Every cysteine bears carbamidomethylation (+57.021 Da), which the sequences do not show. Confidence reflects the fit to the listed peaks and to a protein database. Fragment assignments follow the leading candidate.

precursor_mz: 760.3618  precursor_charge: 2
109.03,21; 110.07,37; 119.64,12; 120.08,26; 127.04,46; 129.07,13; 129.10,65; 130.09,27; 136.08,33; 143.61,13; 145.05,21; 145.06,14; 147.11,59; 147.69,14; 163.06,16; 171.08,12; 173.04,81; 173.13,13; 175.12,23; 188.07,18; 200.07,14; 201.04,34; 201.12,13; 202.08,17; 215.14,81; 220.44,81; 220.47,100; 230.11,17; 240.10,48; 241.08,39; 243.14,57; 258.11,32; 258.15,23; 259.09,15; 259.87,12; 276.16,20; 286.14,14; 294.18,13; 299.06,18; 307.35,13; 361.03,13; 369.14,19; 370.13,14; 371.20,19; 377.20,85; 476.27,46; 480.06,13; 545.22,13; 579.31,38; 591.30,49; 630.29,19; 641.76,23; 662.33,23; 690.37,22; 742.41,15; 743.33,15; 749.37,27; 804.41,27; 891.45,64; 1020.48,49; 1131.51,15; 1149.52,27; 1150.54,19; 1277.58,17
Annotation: y1 +K at 147.11; y2 +E at 276.16; y3 +T at 377.20; y4 +V at 476.27; y5 +D at 591.30; y6 +V at 690.37; y7 +N at 804.41; y8 +S at 891.45; y9 +E at 1020.48; y10 +E at 1149.52; y11 +Q at 1277.58; b2 +IE at 243.14; b3 +Q at 371.20; y1-H2O at 129.10; y1-NH3 at 130.09; y2-H2O at 258.15; y10-H2O at 1131.51; y11-H2O++ at 630.29; a2 at 215.14
Peptide: IEQEESNVDVTEK (prob. 99%)
Chemical formula: C62H102N16O28
Theoretical neutral mass: 1518.7049 Da
Precursor mass error: +2.7 ppm
Matched intensity: 41%
Cleavages seen: 11 of 12
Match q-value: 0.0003
Protein: Eukaryotic translation initiation factor 3 subunit A (PF3D7_1212700, Q8I5S6)
Location: 116-128
Organism: Plasmodium falciparum
Neutral mass: 1518.709 Da
Order not fixed by the main ion series: I1-E2

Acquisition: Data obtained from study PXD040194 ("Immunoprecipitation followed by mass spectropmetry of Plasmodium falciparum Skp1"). Organism of origin: Plasmodium falciparum 3D7. Protease: trypsin. Measured on Q Exactive HF (HCD).